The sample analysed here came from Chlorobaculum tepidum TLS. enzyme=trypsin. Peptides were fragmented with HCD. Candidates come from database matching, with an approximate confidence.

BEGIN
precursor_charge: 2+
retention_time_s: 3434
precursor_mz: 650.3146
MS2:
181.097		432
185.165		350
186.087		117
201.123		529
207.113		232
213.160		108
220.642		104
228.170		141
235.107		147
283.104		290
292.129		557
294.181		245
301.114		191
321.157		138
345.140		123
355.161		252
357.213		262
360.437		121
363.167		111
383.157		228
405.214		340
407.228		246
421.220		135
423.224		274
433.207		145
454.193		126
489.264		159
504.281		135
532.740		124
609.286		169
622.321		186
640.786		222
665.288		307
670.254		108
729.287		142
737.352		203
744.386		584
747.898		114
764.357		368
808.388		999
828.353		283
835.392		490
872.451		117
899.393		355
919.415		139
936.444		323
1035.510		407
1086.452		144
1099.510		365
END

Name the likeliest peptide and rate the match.
SIYQAM[Oxidation]TDQVK 99%

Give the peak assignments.
201.123 = b2 | 228.170 = y2-H2O | 345.140 = TDQ internal | 357.213 = y3-NH3 | 363.167 = YQA internal | 405.214 = IYQ internal | 489.264 = y4 | 737.352 = y6 | 744.386 = y7-CH4SO | 808.388 = y7 | 872.451 = y8-CH4SO | 919.415 = y8-NH3 | 936.444 = y8 | 1035.510 = y9-CH4SO | 1099.510 = y9
Apparently also in the isolation window: QGDVAVEDYM[Oxidation]R [z=2] - 186.087 = b2 | 301.114 = b3 | 729.287 = y5 | 828.353 = y6 | 899.393 = y7